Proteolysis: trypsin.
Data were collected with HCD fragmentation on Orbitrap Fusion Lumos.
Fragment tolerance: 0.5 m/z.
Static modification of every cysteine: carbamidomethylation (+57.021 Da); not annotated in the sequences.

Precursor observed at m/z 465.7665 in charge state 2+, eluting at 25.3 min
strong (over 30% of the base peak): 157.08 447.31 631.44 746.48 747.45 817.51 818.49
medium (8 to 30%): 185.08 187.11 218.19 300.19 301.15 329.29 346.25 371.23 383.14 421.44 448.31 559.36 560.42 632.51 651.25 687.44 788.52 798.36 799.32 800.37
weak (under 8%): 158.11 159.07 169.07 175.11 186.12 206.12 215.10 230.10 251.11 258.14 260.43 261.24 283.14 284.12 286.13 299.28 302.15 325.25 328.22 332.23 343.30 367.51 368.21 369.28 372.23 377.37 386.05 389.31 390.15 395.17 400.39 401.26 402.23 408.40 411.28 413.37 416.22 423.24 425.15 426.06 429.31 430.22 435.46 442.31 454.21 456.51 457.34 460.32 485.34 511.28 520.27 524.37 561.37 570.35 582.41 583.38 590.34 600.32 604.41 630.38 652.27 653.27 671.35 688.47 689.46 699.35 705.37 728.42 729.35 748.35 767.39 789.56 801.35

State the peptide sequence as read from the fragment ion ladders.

Precursor: m/z 465.7665; charge: 2+; neutral mass: 929.518 Da.

y-ion ladder, read starting at the C-terminus, from H2O plus a proton (19.018):
y2 218.19: +199.17 = tentatively A + K/Q, order unknown
y3 346.25: +128.06 = K/Q
y4 447.31: +101.06 = T
y5 560.42: +113.11 = L/I
y6 631.44: +71.02 = A
y7 746.48: +115.04 = D
y8 817.51: +71.03 = A
From the last y ion to the whole peptide (MH+): 113.02 = L/I

From a start of one proton (1.007), the b ions read from the N-terminal end:
b2 185.08: +184.07 = tentatively A + L/I, or P + S, order unknown
b3 300.19: +115.11 = D
b4 371.23: +71.04 = A

What the steps support is LADALT(K/Q)[gap 199.17]; they leave the rest open. I and L are not distinguished.

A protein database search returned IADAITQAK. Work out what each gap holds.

The gap of 199.17 is AK, calculated 199.132.
Peptide mass: 929.518 Da (calculated).

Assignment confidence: 99%
Peak identities:
157.08: a2+
185.08: b2+
218.19: y2+
300.19: b3+
328.22: y3-H2O+
329.29: y3-NH3+
346.25: y3+
371.23: b4+
429.31: y4-H2O+
447.31: y4+
448.31: y4+ isotope
560.42: y5+
561.37: y5+ isotope
631.44: y6+
632.51: y6+ isotope
728.42: y7-H2O+
746.48: y7+
747.45: y7+ isotope
800.37: y8-NH3+
801.35: y8-NH3+ isotope
817.51: y8+
818.49: y8+ isotope